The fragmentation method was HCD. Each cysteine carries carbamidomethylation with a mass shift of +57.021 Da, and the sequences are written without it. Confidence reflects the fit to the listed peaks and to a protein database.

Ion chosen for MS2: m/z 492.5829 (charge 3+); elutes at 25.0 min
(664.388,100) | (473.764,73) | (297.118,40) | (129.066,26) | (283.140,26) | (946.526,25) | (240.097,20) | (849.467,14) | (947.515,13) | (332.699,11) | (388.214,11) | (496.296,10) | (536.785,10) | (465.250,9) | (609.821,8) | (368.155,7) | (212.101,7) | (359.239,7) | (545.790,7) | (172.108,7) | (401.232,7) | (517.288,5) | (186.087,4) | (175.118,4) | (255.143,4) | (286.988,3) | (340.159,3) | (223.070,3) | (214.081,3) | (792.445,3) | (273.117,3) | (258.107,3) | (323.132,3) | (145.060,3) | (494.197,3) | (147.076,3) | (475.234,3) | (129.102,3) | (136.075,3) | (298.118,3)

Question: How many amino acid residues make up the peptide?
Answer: 15 residues.

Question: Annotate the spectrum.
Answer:
- 129.07: int. GA
- 145.06: int. GS
- 175.12: y1
- 186.09: int. QG
- 240.10: b2-H2O
- 258.11: b2
- 273.12: int. GAGS
- 283.14: int. PGQ
- 297.12: b3-H2O
- 332.70: y6(2+)
- 359.24: y3
- 368.16: b4-H2O
- 388.21: y7-NH3(2+)
- 465.25: y9-NH3(2+)
- 473.76: y9(2+)
- 496.30: y4
- 536.79: y11-H2O(2+)
- 545.79: y11(2+)
- 609.82: y13(2+)
- 664.39: y6
- 792.45: y7
- 849.47: y8
- 946.53: y9

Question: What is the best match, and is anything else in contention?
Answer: EQGAGSPGQPAHLAR
Probability: 0.99